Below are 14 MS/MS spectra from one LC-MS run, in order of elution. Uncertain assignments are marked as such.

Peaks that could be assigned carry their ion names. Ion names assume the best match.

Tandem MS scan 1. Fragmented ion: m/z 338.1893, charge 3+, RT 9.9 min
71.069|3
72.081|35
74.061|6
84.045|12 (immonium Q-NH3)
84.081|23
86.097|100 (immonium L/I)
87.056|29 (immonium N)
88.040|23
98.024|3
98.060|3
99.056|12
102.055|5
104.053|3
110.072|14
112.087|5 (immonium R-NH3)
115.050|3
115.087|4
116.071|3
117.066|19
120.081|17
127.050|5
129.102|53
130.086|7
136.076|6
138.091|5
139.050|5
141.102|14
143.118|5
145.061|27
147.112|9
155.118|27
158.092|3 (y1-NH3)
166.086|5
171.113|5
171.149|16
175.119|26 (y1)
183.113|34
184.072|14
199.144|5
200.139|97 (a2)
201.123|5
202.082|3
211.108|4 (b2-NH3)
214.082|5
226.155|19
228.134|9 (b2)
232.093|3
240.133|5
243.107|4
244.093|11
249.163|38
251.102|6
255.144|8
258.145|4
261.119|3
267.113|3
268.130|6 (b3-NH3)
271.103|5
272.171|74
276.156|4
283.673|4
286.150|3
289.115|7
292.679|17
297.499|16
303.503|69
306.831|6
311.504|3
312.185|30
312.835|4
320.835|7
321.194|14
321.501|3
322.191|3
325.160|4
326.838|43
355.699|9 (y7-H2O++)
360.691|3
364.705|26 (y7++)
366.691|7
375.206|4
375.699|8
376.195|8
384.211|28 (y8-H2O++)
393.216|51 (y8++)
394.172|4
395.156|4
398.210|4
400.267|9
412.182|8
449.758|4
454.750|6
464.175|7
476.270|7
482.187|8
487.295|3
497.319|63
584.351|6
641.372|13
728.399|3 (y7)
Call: LNGQSPGLAR [60%]; something unlisted [40%]
Observed mass: 1011.546 Da

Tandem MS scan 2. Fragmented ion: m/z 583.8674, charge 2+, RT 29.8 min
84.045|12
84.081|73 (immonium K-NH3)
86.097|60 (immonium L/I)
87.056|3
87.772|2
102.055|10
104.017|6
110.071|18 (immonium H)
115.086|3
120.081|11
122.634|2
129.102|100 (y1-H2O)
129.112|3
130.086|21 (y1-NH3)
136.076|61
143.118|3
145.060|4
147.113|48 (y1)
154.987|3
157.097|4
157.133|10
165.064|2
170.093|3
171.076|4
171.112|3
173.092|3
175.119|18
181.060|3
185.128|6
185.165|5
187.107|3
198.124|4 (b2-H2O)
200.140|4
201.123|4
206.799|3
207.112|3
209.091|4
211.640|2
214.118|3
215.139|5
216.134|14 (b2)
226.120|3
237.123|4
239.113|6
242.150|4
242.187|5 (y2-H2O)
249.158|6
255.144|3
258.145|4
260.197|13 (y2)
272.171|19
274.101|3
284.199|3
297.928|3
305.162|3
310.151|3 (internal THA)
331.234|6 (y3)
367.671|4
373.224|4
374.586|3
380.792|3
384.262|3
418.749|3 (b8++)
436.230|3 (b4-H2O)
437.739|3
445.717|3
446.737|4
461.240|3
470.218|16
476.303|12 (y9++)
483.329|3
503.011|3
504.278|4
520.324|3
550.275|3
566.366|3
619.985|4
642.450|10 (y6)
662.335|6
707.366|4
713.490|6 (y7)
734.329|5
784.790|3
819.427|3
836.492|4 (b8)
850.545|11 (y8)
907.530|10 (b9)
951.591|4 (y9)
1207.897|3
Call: SKTHAVLVALK [99%]
Chemical formula: C53H95N15O14 | Organism: Homo sapiens | Observed mass: 1165.720 Da

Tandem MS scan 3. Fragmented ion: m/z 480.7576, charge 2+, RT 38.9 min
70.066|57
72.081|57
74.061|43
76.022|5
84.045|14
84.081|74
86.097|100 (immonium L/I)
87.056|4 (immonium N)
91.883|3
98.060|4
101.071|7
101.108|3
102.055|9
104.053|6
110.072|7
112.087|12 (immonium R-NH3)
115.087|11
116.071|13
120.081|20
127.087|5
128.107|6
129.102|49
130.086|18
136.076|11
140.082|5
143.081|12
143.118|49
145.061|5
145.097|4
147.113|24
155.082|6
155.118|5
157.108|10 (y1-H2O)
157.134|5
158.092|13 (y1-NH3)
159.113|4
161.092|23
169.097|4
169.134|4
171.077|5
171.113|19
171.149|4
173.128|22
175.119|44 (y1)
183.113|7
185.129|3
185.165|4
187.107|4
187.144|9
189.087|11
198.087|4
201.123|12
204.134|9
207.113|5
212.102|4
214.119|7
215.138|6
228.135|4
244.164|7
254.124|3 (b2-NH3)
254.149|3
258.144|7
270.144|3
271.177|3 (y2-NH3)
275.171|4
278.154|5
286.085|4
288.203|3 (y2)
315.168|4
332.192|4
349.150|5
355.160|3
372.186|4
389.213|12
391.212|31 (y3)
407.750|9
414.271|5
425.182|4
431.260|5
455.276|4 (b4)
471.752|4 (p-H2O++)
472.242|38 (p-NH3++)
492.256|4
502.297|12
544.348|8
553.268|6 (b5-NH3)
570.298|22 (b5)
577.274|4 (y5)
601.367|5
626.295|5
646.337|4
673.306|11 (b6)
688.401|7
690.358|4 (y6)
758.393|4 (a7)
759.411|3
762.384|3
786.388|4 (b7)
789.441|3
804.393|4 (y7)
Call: RNLADCLR [99%]
Chemical formula: C38H69N15O12S | Organism: Homo sapiens | Observed mass: 959.501 Da

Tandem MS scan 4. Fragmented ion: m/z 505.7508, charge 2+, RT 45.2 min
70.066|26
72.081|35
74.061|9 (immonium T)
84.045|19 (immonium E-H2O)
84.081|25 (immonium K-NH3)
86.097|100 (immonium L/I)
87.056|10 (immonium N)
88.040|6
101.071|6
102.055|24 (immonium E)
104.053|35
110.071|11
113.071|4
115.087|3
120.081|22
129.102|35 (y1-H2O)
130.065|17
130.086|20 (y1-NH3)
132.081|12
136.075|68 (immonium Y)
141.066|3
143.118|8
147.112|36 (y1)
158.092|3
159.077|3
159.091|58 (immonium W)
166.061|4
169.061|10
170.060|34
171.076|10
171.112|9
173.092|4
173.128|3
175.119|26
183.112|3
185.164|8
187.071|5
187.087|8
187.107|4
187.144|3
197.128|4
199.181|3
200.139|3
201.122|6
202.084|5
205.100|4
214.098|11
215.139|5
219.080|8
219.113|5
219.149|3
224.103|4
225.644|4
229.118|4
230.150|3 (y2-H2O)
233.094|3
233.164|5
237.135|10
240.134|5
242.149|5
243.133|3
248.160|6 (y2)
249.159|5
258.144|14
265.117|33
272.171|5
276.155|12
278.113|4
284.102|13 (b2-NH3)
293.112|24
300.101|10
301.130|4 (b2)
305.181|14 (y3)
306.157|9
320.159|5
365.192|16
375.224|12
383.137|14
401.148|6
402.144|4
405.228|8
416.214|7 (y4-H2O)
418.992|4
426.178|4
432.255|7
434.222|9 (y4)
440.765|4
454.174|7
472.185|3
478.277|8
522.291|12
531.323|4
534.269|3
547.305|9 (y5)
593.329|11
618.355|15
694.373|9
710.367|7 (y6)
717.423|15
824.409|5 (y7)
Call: WNYIEGTK [99%]
Chemical formula: C47H67N11O14 | Organism: Homo sapiens | Observed mass: 1009.487 Da
Probable co-eluting peptide: VHQILEGSNEVMR [z=3] - y1 175.119, b2 237.135, y2 306.157, b3 365.192, y3 405.228, b4 478.277, y4 534.269

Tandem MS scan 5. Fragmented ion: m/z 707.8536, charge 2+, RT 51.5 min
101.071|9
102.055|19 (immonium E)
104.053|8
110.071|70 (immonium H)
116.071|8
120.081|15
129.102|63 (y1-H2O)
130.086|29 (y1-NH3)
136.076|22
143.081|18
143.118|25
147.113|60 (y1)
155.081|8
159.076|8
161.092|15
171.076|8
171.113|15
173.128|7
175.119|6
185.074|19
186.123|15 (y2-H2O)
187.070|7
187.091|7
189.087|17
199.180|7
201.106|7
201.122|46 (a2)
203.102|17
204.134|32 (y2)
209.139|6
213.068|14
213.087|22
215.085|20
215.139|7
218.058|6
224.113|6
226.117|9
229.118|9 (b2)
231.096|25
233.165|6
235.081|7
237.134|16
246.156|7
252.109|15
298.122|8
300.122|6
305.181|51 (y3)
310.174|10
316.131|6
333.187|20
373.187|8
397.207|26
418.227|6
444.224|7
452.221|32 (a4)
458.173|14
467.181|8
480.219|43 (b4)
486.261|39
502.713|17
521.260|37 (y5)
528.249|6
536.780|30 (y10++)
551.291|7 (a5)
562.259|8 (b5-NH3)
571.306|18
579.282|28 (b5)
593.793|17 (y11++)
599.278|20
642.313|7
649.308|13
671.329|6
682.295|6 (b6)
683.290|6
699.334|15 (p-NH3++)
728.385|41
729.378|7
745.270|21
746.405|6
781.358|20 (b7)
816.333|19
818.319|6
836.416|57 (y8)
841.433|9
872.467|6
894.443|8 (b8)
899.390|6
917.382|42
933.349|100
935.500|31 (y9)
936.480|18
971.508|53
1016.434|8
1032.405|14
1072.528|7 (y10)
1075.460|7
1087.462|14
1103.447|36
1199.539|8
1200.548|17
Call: DLNHVCVISETGK [99%]
Chemical formula: C59H99N17O21S | Organism: Homo sapiens | Observed mass: 1413.693 Da

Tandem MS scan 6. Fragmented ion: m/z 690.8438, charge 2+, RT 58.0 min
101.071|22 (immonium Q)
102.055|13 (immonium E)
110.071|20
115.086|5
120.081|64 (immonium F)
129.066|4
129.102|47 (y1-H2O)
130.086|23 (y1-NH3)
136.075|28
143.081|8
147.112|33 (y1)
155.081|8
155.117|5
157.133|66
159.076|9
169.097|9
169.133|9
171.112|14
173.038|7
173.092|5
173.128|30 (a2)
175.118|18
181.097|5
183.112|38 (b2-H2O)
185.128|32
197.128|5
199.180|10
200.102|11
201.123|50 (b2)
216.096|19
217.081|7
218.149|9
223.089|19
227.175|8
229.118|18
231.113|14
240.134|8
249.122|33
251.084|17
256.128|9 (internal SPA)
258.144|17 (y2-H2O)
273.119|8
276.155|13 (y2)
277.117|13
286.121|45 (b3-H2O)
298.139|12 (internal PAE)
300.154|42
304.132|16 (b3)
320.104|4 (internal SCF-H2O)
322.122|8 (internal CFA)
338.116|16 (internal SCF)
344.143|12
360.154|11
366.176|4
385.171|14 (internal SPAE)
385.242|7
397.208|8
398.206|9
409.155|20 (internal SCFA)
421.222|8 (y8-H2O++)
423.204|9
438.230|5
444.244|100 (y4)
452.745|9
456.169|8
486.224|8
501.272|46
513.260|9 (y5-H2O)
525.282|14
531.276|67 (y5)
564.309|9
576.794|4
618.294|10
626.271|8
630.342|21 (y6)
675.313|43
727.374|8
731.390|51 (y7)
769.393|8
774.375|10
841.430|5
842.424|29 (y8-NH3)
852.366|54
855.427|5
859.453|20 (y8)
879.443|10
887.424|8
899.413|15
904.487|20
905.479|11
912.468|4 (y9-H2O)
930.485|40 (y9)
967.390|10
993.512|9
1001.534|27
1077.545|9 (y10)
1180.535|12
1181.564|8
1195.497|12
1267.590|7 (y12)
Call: LSCFAQTVSPAEK [99%]
Chemical formula: C60H97N15O20S | Organism: Homo sapiens | Observed mass: 1379.673 Da

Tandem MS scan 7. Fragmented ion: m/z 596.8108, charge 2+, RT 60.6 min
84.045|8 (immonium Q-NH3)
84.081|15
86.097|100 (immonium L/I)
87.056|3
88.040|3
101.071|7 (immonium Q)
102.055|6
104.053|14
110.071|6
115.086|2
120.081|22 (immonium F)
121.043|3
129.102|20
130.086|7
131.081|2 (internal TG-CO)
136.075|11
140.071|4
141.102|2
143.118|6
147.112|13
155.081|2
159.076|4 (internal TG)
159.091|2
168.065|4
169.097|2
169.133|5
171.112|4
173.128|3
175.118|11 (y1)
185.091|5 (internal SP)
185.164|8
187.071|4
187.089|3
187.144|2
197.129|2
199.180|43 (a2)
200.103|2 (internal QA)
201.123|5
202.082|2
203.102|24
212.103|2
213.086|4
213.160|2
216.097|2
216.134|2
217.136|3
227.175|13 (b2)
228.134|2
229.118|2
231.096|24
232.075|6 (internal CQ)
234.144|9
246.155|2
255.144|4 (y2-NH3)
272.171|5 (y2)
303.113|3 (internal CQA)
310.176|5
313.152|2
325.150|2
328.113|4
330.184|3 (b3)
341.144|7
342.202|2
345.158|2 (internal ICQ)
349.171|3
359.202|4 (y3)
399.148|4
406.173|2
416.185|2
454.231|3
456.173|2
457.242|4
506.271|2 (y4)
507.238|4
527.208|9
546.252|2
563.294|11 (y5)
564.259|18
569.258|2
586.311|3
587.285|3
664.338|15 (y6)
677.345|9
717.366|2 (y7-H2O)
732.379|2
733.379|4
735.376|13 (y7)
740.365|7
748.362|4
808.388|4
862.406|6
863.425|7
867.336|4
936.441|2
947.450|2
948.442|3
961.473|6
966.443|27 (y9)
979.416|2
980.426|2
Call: LICQATGFSPR [99%]
Chemical formula: C52H85N15O15S | Observed mass: 1191.607 Da

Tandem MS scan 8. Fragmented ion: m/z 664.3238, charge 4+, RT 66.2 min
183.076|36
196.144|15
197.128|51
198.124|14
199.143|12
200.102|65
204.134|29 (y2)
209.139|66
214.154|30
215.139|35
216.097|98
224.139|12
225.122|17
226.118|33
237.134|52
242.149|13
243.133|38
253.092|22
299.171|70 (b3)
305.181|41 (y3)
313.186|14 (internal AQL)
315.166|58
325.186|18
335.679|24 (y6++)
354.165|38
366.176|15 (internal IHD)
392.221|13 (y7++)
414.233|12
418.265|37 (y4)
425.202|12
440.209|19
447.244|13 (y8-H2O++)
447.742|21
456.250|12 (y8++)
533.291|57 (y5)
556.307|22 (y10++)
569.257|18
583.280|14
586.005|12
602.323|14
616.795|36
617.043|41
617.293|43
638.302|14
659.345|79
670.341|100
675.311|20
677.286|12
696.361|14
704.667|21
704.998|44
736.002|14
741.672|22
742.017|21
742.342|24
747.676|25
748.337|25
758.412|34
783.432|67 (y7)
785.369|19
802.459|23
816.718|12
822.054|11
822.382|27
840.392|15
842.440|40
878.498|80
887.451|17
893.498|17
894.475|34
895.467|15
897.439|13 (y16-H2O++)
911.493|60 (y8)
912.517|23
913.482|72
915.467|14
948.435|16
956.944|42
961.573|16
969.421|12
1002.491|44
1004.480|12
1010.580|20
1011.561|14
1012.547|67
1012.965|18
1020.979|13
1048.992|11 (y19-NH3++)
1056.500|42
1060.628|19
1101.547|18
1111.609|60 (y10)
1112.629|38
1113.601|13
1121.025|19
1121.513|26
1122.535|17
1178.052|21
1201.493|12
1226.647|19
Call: VAQLEAQCQEPCKDTVQIHDITGK [90%]
Chemical formula: C111H184N32O39S2 | Organism: Homo sapiens | Observed mass: 2653.266 Da

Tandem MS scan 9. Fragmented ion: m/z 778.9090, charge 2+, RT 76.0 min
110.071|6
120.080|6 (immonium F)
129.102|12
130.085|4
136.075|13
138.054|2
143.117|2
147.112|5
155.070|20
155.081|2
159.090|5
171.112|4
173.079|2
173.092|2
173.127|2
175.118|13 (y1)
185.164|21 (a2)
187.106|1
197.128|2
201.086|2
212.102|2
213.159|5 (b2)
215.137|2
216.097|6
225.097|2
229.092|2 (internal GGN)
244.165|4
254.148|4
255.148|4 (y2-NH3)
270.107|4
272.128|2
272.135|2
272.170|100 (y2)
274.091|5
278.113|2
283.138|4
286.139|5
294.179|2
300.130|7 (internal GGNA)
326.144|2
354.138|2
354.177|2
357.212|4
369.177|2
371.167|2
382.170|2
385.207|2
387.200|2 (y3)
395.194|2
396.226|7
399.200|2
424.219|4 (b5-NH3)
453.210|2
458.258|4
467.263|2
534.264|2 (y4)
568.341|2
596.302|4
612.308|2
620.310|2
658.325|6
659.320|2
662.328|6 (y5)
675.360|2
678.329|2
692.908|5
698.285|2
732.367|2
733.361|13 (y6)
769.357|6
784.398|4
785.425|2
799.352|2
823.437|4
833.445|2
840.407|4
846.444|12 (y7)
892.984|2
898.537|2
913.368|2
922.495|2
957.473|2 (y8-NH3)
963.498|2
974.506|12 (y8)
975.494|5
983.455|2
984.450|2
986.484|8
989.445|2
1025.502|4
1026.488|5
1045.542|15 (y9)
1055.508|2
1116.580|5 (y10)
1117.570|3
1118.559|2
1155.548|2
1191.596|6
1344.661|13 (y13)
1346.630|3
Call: IVGGNAAQLAQFDPR [99%]
Chemical formula: C68H109N21O21 | Organism: Homo sapiens | Observed mass: 1555.803 Da

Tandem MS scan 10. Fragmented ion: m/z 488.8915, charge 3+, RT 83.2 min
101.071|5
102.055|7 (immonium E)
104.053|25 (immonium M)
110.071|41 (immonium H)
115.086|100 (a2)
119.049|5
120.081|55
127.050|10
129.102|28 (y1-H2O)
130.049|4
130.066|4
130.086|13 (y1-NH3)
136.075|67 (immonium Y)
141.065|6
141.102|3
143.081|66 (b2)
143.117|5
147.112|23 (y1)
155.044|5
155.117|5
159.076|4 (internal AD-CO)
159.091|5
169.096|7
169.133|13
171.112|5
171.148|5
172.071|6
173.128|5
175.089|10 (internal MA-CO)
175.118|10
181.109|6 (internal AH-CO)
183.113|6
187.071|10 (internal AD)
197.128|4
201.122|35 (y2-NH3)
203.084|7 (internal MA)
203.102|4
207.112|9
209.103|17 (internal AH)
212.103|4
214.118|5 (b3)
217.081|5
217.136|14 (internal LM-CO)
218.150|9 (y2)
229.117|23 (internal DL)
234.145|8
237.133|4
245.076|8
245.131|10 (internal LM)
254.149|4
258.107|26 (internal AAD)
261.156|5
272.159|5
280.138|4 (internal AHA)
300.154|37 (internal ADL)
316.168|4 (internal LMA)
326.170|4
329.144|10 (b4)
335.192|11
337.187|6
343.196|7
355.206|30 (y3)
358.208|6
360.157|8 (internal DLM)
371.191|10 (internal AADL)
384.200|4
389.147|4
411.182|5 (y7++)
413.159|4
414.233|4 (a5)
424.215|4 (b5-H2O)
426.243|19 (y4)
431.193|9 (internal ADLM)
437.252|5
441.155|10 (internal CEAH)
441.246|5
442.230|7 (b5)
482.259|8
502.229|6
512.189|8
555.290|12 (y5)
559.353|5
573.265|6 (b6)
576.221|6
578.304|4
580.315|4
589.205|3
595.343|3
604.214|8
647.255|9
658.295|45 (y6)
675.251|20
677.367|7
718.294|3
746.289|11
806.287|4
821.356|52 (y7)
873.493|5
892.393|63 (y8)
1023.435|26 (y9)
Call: AAADLMAYCEAHAK [99%]
Chemical formula: C62H97N17O20S2 | Organism: Homo sapiens | Observed mass: 1463.653 Da

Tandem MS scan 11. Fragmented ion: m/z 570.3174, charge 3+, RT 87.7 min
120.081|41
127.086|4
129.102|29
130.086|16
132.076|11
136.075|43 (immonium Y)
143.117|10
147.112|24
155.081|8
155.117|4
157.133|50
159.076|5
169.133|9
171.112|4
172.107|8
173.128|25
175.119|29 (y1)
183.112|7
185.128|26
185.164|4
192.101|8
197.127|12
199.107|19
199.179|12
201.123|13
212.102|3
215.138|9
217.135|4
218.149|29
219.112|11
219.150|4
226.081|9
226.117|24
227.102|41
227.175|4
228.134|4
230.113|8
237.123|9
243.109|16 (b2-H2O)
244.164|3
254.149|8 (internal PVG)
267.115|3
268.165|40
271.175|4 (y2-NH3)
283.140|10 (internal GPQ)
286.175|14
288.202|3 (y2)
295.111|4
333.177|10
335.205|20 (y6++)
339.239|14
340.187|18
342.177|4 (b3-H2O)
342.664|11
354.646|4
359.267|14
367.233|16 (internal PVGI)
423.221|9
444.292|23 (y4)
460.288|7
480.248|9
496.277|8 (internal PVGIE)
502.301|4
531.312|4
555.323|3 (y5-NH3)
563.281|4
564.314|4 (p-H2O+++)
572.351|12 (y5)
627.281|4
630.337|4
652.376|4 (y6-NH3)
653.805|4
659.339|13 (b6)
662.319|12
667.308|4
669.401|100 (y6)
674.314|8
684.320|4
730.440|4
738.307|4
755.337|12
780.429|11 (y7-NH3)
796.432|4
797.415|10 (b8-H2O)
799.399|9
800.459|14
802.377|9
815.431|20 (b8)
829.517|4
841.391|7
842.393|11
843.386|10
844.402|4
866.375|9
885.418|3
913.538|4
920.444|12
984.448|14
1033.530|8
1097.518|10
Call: YPVGIEVGPQPQGVLR [90%]
Chemical formula: C78H125N21O22 | Organism: Homo sapiens | Observed mass: 1707.930 Da

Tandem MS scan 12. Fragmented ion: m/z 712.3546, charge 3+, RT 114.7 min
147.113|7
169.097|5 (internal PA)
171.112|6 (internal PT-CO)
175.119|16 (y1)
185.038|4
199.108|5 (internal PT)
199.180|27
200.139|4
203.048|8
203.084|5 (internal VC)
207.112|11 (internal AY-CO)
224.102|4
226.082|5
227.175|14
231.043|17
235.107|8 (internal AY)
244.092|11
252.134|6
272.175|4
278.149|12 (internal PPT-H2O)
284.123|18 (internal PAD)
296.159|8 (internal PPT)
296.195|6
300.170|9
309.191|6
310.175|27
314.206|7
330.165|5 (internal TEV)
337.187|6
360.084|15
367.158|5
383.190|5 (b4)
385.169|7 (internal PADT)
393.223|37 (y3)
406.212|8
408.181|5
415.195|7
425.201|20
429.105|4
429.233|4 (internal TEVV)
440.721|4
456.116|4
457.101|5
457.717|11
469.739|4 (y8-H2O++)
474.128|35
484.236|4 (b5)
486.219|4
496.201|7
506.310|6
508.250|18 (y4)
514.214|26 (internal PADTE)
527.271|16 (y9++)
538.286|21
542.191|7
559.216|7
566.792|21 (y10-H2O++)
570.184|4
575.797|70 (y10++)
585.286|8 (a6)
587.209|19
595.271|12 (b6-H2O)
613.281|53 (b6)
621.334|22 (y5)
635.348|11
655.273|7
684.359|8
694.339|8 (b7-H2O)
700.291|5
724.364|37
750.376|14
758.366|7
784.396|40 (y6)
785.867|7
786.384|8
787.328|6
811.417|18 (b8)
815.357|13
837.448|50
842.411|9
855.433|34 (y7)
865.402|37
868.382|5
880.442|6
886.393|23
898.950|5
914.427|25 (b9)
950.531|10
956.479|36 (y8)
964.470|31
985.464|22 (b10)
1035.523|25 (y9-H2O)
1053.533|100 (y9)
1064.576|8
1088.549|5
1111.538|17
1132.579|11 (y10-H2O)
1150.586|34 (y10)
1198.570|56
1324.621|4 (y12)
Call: VPADTEVVCAPPTAYIDFAR [99%]
Chemical formula: C96H147N23O30S | Organism: Homo sapiens | Observed mass: 2134.042 Da

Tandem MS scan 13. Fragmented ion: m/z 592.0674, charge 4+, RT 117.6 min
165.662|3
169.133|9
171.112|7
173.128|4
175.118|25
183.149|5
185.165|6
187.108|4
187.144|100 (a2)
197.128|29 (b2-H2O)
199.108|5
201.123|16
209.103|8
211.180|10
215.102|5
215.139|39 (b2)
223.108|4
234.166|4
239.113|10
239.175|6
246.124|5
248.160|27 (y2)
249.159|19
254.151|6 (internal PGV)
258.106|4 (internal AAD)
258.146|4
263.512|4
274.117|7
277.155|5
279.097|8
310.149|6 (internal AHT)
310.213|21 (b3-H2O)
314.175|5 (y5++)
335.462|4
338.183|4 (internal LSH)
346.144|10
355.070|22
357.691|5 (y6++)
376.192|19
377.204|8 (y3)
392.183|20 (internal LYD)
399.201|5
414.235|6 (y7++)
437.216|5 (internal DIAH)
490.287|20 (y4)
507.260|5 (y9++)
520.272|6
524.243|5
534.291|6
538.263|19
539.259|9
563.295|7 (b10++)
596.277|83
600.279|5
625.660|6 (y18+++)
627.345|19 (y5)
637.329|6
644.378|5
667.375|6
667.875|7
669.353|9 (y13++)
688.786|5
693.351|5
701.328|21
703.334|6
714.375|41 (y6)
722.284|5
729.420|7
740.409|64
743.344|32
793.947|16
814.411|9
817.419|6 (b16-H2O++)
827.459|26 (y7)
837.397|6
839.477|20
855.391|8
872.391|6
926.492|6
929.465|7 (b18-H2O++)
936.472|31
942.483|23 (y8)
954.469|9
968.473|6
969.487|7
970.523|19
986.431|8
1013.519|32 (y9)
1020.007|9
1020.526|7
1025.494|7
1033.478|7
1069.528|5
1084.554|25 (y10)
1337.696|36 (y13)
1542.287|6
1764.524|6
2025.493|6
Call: LTLYDIAHTPGVAADLSHIETK [99%]
Chemical formula: C106H169N27O34 | Organism: Homo sapiens | Observed mass: 2364.240 Da

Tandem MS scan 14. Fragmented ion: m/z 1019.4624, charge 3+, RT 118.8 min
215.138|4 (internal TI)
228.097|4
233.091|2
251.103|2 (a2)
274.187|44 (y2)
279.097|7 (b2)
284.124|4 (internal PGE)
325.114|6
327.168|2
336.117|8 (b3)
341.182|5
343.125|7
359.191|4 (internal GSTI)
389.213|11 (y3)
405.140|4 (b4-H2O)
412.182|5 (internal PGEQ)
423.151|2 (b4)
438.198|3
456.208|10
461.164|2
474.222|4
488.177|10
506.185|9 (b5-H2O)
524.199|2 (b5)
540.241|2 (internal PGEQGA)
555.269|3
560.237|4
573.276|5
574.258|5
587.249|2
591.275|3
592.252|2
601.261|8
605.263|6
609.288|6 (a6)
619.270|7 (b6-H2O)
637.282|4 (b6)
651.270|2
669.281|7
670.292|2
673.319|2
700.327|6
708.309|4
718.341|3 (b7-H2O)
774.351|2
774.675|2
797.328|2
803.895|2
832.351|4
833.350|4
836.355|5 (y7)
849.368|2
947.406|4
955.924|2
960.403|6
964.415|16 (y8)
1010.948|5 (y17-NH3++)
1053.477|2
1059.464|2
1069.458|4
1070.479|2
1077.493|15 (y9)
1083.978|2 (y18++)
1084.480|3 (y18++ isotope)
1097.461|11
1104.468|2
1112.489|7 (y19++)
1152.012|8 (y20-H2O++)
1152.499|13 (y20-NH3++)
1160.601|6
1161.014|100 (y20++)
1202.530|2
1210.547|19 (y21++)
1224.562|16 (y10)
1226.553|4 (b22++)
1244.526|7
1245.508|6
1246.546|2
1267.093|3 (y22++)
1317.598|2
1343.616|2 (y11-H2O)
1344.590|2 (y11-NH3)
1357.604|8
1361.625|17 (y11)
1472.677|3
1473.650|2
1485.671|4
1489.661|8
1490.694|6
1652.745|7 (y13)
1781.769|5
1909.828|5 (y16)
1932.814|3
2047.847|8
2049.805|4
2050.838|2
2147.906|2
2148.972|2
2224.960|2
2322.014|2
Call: YDGSTIVPGEQGAEYQHFIQQCTDDVR [99%]
Chemical formula: C131H194N36O47S | Organism: Homo sapiens | Observed mass: 3055.365 Da

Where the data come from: The sample is from Homo sapiens. The sample: material: brain tissue, Brodmann area 39; extract: sarkosyl-insoluble fraction; clinical group: progressive supranuclear palsy. The protease here was trypsin. Spectra were recorded on Q Exactive HF using HCD fragmentation.